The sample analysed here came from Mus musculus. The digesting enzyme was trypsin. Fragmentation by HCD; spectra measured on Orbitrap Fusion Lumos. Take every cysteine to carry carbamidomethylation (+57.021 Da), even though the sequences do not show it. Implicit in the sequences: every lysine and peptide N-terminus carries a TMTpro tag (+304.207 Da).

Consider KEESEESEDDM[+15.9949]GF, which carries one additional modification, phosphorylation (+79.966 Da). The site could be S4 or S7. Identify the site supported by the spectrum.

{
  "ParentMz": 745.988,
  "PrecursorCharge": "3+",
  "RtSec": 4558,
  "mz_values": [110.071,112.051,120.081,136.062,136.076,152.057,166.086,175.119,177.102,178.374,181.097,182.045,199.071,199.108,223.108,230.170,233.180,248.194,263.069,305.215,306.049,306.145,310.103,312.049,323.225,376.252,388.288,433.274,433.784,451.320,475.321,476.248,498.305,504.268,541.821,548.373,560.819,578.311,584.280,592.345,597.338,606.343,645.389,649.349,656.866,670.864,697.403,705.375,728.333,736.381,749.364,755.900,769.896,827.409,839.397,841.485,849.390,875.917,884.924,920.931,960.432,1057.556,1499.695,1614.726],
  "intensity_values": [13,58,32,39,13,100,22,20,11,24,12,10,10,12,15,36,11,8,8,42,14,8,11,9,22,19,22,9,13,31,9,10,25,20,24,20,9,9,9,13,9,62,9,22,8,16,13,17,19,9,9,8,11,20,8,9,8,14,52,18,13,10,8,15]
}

The answer is S7, corresponding to KEESEES[+79.9663]EDDM[+15.9949]GF. The fragment evidence, b4²⁺ at 541.821, b5²⁺ at 606.343 and b6²⁺ at 670.864, agrees with S7 but not with S4.

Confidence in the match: 99%
Explained peaks: 166.086 is y1 | 223.108 is y2 | 433.784 is b2²⁺ | 498.305 is b3²⁺ | 541.821 is b4²⁺ | 606.343 is b5²⁺ | 670.864 is b6²⁺ | 306.145 is y3-CH4SO | 597.338 is b5-H2O²⁺ | 705.375 is b7-H3PO4²⁺ | 769.896 is b8-H3PO4²⁺ | 827.409 is b9-H3PO4²⁺ | 884.924 is b10-H3PO4²⁺ | 120.081 is Imm-F | 305.215 is cleaved tag